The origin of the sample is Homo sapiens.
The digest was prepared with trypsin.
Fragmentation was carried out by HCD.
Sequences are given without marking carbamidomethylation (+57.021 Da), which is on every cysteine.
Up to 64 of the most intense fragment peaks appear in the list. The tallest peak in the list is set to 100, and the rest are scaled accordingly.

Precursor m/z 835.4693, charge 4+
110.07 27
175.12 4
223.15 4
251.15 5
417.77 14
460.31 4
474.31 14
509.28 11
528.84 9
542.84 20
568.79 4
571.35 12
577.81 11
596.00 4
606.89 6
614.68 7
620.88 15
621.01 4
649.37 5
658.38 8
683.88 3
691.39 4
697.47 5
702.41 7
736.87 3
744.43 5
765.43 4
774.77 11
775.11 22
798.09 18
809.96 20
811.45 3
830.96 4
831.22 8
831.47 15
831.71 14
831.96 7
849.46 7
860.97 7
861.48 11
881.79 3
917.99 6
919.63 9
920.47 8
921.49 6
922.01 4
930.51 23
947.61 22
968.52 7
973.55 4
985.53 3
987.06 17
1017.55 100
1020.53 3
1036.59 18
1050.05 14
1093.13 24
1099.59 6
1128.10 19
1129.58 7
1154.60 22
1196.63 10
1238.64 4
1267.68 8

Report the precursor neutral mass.
3337.848 Da, i.e. (m/z − 1.00728) × 4.

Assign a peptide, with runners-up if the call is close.
RKLSVLHIHGVYTNPSGIVLHPAGYQNVLR
Conf.: 99%
Lower-ranked matches: none in contention

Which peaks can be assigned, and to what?
175.12 y1
849.46 y7
1017.55 y9
509.28 y9²⁺
1154.60 y10
577.81 y10²⁺
1267.68 y11
683.88 y12²⁺
860.97 y16²⁺
917.99 y17²⁺
968.52 y18²⁺
1050.05 y19²⁺
1099.59 y20²⁺
1128.10 y21²⁺
1196.63 y22²⁺
798.09 y22³⁺
697.47 b6
417.77 b7²⁺
947.61 b8
474.31 b8²⁺
542.84 b9²⁺
571.35 b10²⁺
620.88 b11²⁺
702.41 b12²⁺
809.96 b14²⁺
930.51 b17²⁺
987.06 b18²⁺
658.38 b18³⁺
1036.59 b19²⁺
691.39 b19³⁺
1093.13 b20²⁺
774.77 b21³⁺
744.43 b13-NH3²⁺
922.01 b17-NH3²⁺
830.96 precursor-H2O⁴⁺
831.22 precursor-NH3⁴⁺
223.15 internal LH-CO
251.15 internal LH
110.07 immonium H
775.11 b21³⁺ isotope
831.47 precursor-NH3⁴⁺ isotope
861.48 y16²⁺ isotope

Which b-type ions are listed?
b6, b7, b8, b9, b10, b11, b12, b14, b17, b18, b19, b20 and b21.

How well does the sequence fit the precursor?
m/z calculated: 835.4704. Resulting error: -1.3 ppm.

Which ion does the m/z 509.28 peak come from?
m/z 509.28 is labelled y9²⁺, which refers to the last 9 residues (PAGYQNVLR), charge 2+.